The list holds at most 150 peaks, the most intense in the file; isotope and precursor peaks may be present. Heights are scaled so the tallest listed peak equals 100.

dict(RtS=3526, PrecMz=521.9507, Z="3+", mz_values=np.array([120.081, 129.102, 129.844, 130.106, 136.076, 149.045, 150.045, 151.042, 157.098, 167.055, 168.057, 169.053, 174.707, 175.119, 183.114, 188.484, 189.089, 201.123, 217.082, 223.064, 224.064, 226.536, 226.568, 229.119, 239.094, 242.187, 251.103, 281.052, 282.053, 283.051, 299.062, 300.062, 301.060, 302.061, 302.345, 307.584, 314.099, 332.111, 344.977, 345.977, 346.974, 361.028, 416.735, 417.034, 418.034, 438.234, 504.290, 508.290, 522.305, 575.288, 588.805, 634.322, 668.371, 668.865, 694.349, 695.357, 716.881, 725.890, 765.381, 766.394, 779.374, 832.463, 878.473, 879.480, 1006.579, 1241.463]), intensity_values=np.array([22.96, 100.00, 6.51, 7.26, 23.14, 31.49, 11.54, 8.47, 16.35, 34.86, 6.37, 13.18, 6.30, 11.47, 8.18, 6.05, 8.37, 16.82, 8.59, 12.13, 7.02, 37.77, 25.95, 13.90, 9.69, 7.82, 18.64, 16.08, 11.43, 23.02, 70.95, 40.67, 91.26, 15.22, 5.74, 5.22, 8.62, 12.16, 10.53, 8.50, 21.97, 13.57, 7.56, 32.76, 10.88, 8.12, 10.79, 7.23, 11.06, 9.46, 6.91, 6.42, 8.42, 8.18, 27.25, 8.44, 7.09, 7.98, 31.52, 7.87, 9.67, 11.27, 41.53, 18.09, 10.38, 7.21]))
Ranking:
1) LDSELKLAGEYGLR - 0.99
Modified residues: none
Chemical formula: C69H114N18O23
Calculated monoisotopic mass: 1562.8304 Da
Cleavages seen: 8 of 13
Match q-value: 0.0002
Protein: Uncharacterized protein (FOMPIDRAFT_1024265, S8FM76)
Residues: 24-37
Measured neutral mass: 1562.830 Da
Residues the ladder does not order: S3-L5, G9-E10, Y11-L13
Identified fragments:
  136.076 imm Y
  175.119 y1
  201.123 a2
  229.119 b2
  314.099 int DSE-H2O
  332.111 int DSE
  508.290 y4
  668.371 y12²⁺
  694.349 y6
  695.357 y6 isotope
  716.881 y13-H2O²⁺
  725.890 y13²⁺
  765.381 y7
  878.473 y8
  879.480 y8 isotope
  1006.579 y9

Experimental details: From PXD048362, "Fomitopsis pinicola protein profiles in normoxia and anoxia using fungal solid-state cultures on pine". Sample: Fomitopsis pinicola. Peptides were generated by digestion with trypsin. Instrument for these spectra: Orbitrap Exploris 480.